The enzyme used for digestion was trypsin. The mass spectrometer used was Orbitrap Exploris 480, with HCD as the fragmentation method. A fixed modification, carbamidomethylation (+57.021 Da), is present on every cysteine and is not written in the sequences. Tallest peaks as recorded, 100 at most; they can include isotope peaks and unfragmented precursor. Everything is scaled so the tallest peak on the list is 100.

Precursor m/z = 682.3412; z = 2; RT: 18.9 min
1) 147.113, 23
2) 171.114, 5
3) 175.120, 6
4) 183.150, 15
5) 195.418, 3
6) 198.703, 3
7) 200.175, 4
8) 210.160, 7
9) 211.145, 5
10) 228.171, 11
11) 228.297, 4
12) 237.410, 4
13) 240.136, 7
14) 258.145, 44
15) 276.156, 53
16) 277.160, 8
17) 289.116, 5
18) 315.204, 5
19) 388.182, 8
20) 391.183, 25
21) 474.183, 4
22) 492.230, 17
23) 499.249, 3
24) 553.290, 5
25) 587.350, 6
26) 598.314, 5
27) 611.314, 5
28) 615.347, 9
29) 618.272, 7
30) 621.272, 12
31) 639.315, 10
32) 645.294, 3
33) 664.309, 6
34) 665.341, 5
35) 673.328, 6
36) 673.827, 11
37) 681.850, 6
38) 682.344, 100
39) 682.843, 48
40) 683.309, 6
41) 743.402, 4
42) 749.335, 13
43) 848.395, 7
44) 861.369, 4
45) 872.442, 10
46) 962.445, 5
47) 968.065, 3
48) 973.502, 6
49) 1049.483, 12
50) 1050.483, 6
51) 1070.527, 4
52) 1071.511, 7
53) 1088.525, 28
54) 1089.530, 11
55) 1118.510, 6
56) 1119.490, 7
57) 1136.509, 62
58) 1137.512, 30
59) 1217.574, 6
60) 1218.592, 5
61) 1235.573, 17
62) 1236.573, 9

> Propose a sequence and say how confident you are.
1) KVSSNVQETN(deam)EK (prob. 0.99)

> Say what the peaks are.
147.11 (y1), 200.18 (a2), 210.16 (b2-H2O), 211.15 (b2-NH3), 228.17 (b2), 258.15 (y2-H2O), 276.16 (y2), 277.16 (y2 M+1), 289.12 (internal SSN), 315.20 (b3), 388.18 (internal VSSN), 391.18 (y3), 474.18 (internal QETN(deam)), 492.23 (y4), 499.25 (b5-NH3), 587.35 (a6), 598.31 (b6-NH3), 615.35 (b6), 621.27 (y5), 673.33 (precursor-H2O^2), 673.83 (precursor-NH3^2), 682.34 (precursor^2), 682.84 (precursor^2 M+1), 743.40 (b7), 749.34 (y6), 848.40 (y7), 872.44 (b8), 962.45 (y8), 973.50 (b9), 1049.48 (y9), 1050.48 (y9 M+1), 1070.53 (b10-H2O), 1071.51 (b10-NH3), 1088.53 (b10), 1089.53 (b10 M+1), 1118.51 (y10-H2O), 1119.49 (y10-NH3), 1136.51 (y10), 1137.51 (y10 M+1), 1217.57 (b11), 1235.57 (y11), 1236.57 (y11 M+1)

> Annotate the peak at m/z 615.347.
The ion at m/z 615.347 is b6, corresponding to the first 6 residues (KVSSNV), charge 1+.